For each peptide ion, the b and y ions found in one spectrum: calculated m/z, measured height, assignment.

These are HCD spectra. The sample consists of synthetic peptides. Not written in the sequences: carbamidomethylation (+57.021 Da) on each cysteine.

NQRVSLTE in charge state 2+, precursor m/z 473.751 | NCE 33
148.06	100	y1
243.11	9	b2
249.11	75	y2
249.64	2	b4^2
293.16	6	b5^2
349.70	1	b6^2
362.19	2	y3
399.21	30	b3
498.28	12	b4
585.31	64	b5
698.39	61	b6
704.39	16	y6
799.44	10	b7
832.45	3	y7

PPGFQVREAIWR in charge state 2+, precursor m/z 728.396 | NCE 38
175.12	100	y1
195.11	8	b2
252.13	7	b3
361.20	18	y2
399.20	8	b4
474.28	3	y3
491.76	10	b9^2
527.26	3	b5
545.32	35	y4
548.30	4	b10^2
602.83	3	y9^2
626.33	3	b6
631.34	15	y10^2
641.34	9	b11^2
674.36	23	y5
679.87	87	y11^2
782.43	4	b7
911.47	9	b8
982.51	10	b9
1095.59	10	b10
1261.68	4	y10
1281.67	12	b11
1358.73	3	y11

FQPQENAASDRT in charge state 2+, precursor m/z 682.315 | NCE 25
276.13	29	b2
276.17	1	y2
373.19	1	b3
391.19	1	y3
478.23	2	y4
496.23	1	y9^2
501.25	1	b4
544.75	100	y10^2
549.26	2	y5
608.78	1	y11^2
620.30	1	y6
622.79	1	b11^2
630.29	1	b5
734.34	2	y7
744.33	1	b6
815.37	1	b7
863.39	3	y8
886.41	1	b8
973.44	1	b9
991.44	1	y9
1088.50	40	y10

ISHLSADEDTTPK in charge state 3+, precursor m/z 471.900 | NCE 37
147.11	28	y1
201.12	5	b2
244.17	100	y2
338.18	59	b3
345.21	11	y3
451.27	10	b4
538.30	11	b5
561.29	7	y5
609.34	7	b6
724.36	9	b7

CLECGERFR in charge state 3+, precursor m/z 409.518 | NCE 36
175.12	100	y1
239.65	7	y3^2
322.19	19	y2
332.68	6	y5^2
412.70	44	y6^2
477.22	41	y7^2
533.76	18	y8^2

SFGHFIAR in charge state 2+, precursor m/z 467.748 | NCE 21
175.12	10	y1
235.11	19	b2
246.16	10	y2
292.13	5	b3
322.19	38	y5^2
350.70	100	y6^2
359.24	14	y3
424.23	26	y7^2
429.19	18	b4
506.31	47	y4
576.26	9	b5
643.37	11	y5
689.34	5	b6
700.39	62	y6
760.38	5	b7

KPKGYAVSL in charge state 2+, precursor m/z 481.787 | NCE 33
132.10	39	y1
219.13	100	y2
226.15	11	b2
318.20	1	y3
323.19	3	b6^2
354.25	3	b3
372.72	6	b7^2
411.27	1	b4
416.24	5	b8^2
574.33	7	b5
645.37	39	b6
737.42	3	y7
744.44	76	b7
831.47	20	b8
834.47	8	y8

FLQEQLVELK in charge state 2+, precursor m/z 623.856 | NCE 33
147.11	25	y1
260.20	37	y2
261.16	39	b2
365.23	3	y6^2
389.24	39	y3
488.31	39	y4
493.78	8	y8^2
518.26	8	b4
550.32	4	y9^2
601.39	29	y5
646.32	3	b5
729.45	28	y6
858.49	74	y7
986.55	100	y8
1099.64	16	y9

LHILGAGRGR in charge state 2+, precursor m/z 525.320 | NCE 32
175.12	14	y1
232.14	4	y2
251.15	100	b2
343.71	3	y7^2
364.23	48	b3
400.25	13	y8^2
445.26	3	y4
468.78	40	y9^2
477.32	6	b4
534.34	1	b5
573.32	27	y6
605.38	2	b6
686.41	37	y7
799.49	34	y8
818.50	2	b8
875.52	2	b9